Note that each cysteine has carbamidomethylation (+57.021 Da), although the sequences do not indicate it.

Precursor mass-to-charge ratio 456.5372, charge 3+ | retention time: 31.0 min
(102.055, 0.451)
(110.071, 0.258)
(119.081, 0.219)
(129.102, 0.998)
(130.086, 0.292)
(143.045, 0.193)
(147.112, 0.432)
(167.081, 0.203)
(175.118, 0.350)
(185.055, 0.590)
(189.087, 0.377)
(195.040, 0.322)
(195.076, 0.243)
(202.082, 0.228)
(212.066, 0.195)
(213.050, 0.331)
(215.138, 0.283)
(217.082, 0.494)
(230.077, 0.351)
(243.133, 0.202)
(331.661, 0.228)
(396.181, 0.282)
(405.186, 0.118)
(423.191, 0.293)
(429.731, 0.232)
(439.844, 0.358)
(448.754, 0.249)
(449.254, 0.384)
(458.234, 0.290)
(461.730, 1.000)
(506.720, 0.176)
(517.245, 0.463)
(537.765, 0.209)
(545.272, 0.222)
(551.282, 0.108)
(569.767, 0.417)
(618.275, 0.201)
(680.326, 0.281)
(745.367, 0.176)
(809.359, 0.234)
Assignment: DNSELEEKM[Oxidation]EK 99%
Monoisotopic mass: 1366.5922 Da
Matched intensity: 69%
Fragment ions: 102.06 imm. E | 129.10 y1-H2O | 130.09 y1-NH3 | 147.11 y1 | 189.09 internal SE-CO | 202.08 a2 | 212.07 b2-H2O | 213.05 b2-NH3 | 215.14 internal EL-CO | 217.08 internal SE | 230.08 b2 | 243.13 internal EL | 331.66 y5-H2O 2+ | 396.18 y6-H2O 2+ | 405.19 y6 2+ | 423.19 y3 | 429.73 y7-CH4SO 2+ | 461.73 y7 2+ | 517.25 y8-H2O 2+ | 537.77 y9-CH4SO 2+ | 551.28 y4 | 569.77 y9 2+ | 618.28 y10-NH3 2+ | 680.33 y5 | 745.37 y6-CH4SO | 809.36 y6

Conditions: The sample under study is from Homo sapiens. The peptides result from digestion with trypsin. Fragmentation type: HCD.